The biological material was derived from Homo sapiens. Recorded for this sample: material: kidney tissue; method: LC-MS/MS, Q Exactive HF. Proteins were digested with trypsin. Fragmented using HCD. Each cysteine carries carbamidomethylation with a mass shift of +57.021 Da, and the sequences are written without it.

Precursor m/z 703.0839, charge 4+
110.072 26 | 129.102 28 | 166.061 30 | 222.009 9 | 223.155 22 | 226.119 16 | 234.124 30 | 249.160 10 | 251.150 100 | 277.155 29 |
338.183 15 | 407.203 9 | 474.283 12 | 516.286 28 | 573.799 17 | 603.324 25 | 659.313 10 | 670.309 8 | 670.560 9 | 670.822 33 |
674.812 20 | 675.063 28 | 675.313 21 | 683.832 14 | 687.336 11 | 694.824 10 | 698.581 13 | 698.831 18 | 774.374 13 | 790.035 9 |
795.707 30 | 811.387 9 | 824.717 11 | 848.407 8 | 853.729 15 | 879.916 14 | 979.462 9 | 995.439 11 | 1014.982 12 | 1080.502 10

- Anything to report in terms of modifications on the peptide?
  The answer is yes: oxidation on M13.

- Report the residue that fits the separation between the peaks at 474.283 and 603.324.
  Gap 129.041: glutamate (E), residue mass 129.043.

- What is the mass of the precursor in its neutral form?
  It is 2808.306 Da, since (m/z − 1.00728) × 4 gives that value.

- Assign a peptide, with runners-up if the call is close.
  {"LHSSPQMAAQHNM(ox)VDDGSGKVEIWR": "near certain"}

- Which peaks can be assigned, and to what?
  110.072 -> H immonium, 223.155 -> a(2), 226.119 -> int(PQ), 251.150 -> b(2), 338.183 -> b(3), 407.203 -> b(4)-H2O, 474.283 -> y(3), 516.286 -> y(9)++, 573.799 -> y(10)++, 603.324 -> y(4), 674.812 -> y(24)++++, 675.063 -> y(24)++++ iso1, 675.313 -> y(24)++++ iso2, 698.581 -> prec-H2O++++, 698.831 -> prec-NH3++++, 795.707 -> y(21)+++, 811.387 -> y(14)++, 824.717 -> y(22)+++, 853.729 -> y(23)+++, 879.916 -> y(15)++, 979.462 -> y(17)++, 1014.982 -> y(18)++, 1080.502 -> y(19)++